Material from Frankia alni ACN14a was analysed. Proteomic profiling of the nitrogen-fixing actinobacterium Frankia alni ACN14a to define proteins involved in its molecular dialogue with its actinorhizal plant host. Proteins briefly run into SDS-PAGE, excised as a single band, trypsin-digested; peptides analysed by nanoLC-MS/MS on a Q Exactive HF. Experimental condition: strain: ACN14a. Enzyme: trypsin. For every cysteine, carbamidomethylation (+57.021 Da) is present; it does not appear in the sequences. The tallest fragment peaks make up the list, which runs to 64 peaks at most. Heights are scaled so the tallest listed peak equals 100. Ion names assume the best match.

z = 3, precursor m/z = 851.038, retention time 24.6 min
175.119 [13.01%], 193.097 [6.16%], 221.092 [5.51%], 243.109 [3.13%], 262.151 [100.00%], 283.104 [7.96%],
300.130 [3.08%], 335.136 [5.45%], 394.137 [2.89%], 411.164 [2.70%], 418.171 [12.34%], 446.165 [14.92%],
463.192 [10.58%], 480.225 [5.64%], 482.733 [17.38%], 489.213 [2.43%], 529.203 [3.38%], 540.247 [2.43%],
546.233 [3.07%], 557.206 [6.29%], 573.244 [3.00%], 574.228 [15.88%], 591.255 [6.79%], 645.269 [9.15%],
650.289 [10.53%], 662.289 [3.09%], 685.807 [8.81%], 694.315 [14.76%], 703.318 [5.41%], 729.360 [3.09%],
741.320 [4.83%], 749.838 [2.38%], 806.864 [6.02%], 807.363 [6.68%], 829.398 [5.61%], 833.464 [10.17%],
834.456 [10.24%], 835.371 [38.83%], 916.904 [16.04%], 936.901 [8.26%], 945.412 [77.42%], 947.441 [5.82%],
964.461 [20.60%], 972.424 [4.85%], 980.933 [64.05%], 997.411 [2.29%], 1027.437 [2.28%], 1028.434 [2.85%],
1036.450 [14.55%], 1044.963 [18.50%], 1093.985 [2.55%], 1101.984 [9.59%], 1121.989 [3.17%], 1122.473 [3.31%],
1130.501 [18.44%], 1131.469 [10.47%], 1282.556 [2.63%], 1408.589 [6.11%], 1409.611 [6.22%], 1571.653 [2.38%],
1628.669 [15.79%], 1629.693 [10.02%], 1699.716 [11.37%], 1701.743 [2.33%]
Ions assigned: 262.151 -> y2, 945.412 -> y17²⁺, 980.933 -> y18²⁺, 835.371 -> y15²⁺, 964.461 -> y8, 1044.963 -> y19²⁺, 1130.501 -> y21²⁺, 482.733 -> y8²⁺, 916.904 -> y16²⁺, 574.228 -> b6-NH3, 446.165 -> b5-NH3, 694.315 -> y6, 1036.450 -> y19-NH3²⁺, 175.119 -> y1, 463.192 -> b5, 650.289 -> y11²⁺, 1101.984 -> y20²⁺, 645.269 -> b7-NH3, 685.807 -> y12²⁺, 936.901 -> y17-NH3²⁺, 591.255 -> b6, 807.363 -> y14²⁺ 13C, 193.097 -> internal-GY-CO, 806.864 -> y14²⁺, 947.441 -> y8-NH3, 221.092 -> internal-GY, 335.136 -> internal-YGN, 972.424 -> y18-NH3²⁺, 741.320 -> y13-NH3²⁺, 1121.989 -> y21-NH3²⁺, 243.109 -> internal-NQ, 662.289 -> b7, 300.130 -> internal-GNQ, 573.244 -> b6-H2O, 1282.556 -> y11-NH3, 540.247 -> y4, 749.838 -> y13²⁺
Likeliest peptide: AGYGNQAGYGNQAGYDNRPGYDSR (99%)
Modified residues: none; Molecular formula: C107H151N35O39; Share of listed intensity explained: 78%; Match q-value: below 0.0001; Residues the ladder does not order: A1-Y3, G14-D16, N17-R18, P19-G20, Y21-D22